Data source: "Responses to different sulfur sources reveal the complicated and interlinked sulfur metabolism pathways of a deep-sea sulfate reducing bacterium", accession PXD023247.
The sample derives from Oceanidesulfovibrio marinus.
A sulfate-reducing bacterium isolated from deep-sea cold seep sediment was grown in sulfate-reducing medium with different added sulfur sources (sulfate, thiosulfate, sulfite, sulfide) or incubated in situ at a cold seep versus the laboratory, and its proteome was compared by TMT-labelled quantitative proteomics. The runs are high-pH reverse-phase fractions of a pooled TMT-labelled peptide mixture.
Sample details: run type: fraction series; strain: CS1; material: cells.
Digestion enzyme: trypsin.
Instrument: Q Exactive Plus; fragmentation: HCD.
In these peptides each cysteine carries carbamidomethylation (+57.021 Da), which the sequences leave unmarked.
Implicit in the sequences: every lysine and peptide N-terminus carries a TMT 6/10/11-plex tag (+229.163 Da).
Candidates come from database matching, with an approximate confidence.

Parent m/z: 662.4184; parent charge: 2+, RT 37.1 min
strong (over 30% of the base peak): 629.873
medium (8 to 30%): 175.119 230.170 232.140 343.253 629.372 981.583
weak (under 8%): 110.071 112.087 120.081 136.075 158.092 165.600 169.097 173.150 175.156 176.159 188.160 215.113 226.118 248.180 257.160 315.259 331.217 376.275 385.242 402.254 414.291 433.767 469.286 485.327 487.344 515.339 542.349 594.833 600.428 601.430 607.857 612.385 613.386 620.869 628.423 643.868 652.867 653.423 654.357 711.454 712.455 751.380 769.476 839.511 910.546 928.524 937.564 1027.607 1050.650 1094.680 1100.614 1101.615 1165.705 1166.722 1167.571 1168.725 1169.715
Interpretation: LAAGAVGPALVR - 0.99
PTMs: only the fixed ones; Formula: C57[13C]4H107N16[15N]O15; Monoisotopic mass: 1322.8237 Da; Precursor mass error: -1.1 ppm; Matched intensity: 34%; Bond coverage: 10 of 11; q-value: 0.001; Protein match: 3-phosphoshikimate 1-carboxyvinyltransferase (aroA, A0ABX6NGV2); Observed mass: 1322.822 Da; Peptide ends: one end was not made by the enzyme
Peak annotations:
y1 +R: 175.119
y6: 612.385
y7 +V: 711.454
y9 +GA: 839.511
y10 +A: 910.546
y11 +A: 981.583
b1 +L: 343.253
b2 +A: 414.291
b3 +A: 485.327
b4 +G: 542.349
b5 +A: 613.386
b6 +V: 712.455
b7 +G: 769.476
b9 +PA: 937.564
b10 +L: 1050.650
y1-NH3: 158.092
y2-NH3: 257.160
a1: 315.259
GPA internal: 226.118
immonium R-NH3: 112.087
whole tag: 230.170